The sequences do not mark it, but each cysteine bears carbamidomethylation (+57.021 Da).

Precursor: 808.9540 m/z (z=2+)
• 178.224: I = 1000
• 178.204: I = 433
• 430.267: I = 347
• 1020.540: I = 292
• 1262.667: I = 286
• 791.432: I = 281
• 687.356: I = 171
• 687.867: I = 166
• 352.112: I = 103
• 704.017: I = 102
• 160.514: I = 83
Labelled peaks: {"y4": 430.267, "y7": 791.432, "y9": 1020.540, "y10": 1262.667, "y11-NH3(2+)": 687.356}
Putative peptide: ILQK(gg)TQPTYPSVK (strong, 90%)
Mass error: +0.1 ppm
Backbone bonds with an ion: 4 of 12
Protein: NF-kappa-B-repressing factor (NKRF, O15226)
Residues: 408-420
Neutral mass: 1615.893 Da
Residues whose order the peaks leave open: I1-Q3, T5-Q6, P7-Y9, P10-K13

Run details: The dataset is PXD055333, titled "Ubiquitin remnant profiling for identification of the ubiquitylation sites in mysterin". The sample derives from Homo sapiens. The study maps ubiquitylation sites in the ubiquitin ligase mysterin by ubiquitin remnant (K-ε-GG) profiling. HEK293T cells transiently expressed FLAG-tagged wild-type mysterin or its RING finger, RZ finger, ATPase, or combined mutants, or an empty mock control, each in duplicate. Sample details: strain: HEK293T; material: cells; genotype: mysterin RING finger mutant (H4014N) overexpression; extract: K-ε-GG ubiquitin remnant peptide enrichment. Proteolysis: trypsin. Spectra were acquired by HCD fragmentation; the instrument was Orbitrap Fusion Lumos.